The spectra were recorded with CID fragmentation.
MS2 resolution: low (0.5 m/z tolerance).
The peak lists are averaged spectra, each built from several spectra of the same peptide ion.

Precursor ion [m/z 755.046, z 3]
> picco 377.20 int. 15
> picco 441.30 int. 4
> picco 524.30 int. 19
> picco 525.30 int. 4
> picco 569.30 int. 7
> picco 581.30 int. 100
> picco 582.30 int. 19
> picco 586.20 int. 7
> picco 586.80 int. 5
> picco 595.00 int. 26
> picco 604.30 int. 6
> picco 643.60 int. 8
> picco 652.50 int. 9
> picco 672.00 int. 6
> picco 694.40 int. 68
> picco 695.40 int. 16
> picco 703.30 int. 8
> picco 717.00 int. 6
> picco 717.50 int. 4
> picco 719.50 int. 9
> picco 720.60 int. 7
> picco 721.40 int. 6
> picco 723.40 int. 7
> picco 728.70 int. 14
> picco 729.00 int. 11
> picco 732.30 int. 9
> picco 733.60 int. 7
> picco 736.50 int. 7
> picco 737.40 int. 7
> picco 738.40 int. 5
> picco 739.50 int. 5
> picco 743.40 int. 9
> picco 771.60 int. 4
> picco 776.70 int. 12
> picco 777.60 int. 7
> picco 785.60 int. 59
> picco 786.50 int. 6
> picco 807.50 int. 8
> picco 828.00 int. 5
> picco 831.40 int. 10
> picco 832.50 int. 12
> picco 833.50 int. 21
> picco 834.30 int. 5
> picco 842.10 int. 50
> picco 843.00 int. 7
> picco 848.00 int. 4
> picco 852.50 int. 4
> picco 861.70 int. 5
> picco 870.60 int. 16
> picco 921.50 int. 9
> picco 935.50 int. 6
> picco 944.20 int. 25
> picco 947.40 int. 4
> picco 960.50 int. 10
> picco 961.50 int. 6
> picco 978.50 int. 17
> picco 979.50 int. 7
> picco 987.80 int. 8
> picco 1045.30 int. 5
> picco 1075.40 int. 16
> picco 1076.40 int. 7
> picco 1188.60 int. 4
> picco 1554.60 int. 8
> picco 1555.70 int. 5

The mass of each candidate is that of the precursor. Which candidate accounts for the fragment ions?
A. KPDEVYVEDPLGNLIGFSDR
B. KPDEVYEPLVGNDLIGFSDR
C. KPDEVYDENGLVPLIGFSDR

Chosen: A (KPDEVYVEDPLGNLIGFSDR). b and y ions with a match: 27 for A, 18 for B and 16 for C.

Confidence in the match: 0.99
Annotation: 581.30 is y5 | 694.40 is y6 | 785.60 is b14²⁺ | 842.10 is b15²⁺ | 595.00 is y11²⁺ | 944.20 is b17²⁺ | 524.30 is y4 | 582.30 is y5+i | 978.50 is y9 | 695.40 is y6+i | 1075.40 is b9 | 870.60 is b16²⁺ | 377.20 is y3 | 728.70 is b13²⁺ | 831.40 is b7 | 960.50 is b8 | 732.30 is b6 | 921.50 is y8 | 652.50 is y12²⁺ | 987.80 is b18²⁺ | 807.50 is y7 | 979.50 is y9+i | 569.30 is b5 | 1076.40 is b9+i | 672.00 is b12²⁺ | 717.00 is y13²⁺ | 1045.30 is b19²⁺ | 586.80 is b10²⁺ | 525.30 is y4+i | 1188.60 is y11 | 848.00 is y15²⁺